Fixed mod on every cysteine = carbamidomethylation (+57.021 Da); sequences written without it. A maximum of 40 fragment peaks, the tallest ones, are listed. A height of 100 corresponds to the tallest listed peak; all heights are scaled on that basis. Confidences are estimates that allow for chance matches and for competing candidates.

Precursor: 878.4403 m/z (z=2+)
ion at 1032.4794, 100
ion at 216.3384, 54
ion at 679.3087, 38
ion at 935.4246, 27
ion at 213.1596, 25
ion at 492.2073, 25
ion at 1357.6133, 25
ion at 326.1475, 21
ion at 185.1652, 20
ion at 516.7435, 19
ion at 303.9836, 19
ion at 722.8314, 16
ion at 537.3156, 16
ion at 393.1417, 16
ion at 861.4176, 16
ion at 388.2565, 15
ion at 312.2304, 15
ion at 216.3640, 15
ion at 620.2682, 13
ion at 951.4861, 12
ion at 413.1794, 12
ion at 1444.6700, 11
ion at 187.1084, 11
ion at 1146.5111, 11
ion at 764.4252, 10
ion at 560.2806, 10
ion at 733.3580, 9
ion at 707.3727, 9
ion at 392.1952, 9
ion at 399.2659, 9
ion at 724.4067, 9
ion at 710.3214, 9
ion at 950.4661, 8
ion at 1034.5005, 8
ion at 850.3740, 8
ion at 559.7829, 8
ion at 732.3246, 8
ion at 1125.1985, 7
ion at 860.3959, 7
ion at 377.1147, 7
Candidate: VLVSPNNPPGATSSCQK
Confidence in the match: 0.90
Competing matches: none found
Chemical formula: C73H122N22O26S | Calculated monoisotopic mass: 1754.8621 Da | Backbone bonds with an ion: 7 of 16 | Source protein: General vesicular transport factor p115 (USO1, P41541) | Species: Bos taurus | Order not shown by the fragments: V1-L2, P5-N6, P9-A11, T12-K17
Ions assigned: {"710.32": "y6", "935.42": "y9", "1032.48": "y10", "516.74": "y10++", "1146.51": "y11", "1357.61": "y13", "679.31": "y13++", "1444.67": "y14", "722.83": "y14++", "213.16": "b2", "312.23": "b3", "399.27": "b4", "724.41": "b7", "707.37": "b7-NH3", "185.17": "a2", "187.11": "internal VS", "326.15": "internal PNN", "413.18": "internal SPNN"}

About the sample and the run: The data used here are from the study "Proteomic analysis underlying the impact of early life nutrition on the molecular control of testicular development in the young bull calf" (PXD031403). Taxon: Bos taurus. The proteins underwent trypsin digestion. Instrument = Q Exactive; fragmentation = HCD.